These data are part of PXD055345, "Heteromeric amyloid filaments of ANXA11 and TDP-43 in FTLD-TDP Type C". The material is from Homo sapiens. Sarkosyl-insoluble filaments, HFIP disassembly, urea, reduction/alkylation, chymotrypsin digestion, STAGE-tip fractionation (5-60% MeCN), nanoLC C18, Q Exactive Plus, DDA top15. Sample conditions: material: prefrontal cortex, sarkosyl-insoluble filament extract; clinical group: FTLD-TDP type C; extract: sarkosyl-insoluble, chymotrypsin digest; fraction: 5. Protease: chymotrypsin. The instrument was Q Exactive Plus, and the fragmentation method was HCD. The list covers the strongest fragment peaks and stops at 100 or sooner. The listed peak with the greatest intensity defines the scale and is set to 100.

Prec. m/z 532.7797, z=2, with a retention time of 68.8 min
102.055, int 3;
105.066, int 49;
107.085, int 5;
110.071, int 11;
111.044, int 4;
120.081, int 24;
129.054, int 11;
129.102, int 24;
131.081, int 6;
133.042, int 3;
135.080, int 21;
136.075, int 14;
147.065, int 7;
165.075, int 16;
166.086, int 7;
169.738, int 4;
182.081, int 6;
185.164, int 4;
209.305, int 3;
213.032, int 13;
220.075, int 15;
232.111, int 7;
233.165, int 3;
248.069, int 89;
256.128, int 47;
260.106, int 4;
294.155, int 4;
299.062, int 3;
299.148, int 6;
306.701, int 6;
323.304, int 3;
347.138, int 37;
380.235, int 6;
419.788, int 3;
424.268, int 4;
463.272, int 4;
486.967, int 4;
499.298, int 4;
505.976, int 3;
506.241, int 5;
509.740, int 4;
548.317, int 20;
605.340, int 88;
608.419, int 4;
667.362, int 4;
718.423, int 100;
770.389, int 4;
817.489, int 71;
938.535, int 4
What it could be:
1. SC(cam)VLGPRLY, very high, 99%
PTMs: carbamidomethylation on C2
Calculated mass: 1063.5485 Da
Mass error: -3.4 ppm
Share of listed intensity explained: 58%
Bonds covered: 6 of 8
Source protein: Phosphatidylserine lipase ABHD16A (ABHD16A, O95870)
Order not shown by the fragments: S1-C2, P6-R7
Annotation: 133.042 [immonium C(cam)] | 136.075 [immonium Y] | 182.081 [y(1)] | 220.075 [a(2)] | 232.111 [internal C(cam)V-CO] | 248.069 [b(2)] | 260.106 [internal C(cam)V] | 347.138 [b(3)] | 424.268 [internal LGPR] | 548.317 [y(4)] | 605.340 [y(5)] | 718.423 [y(6)] | 770.389 [b(7)] | 817.489 [y(7)]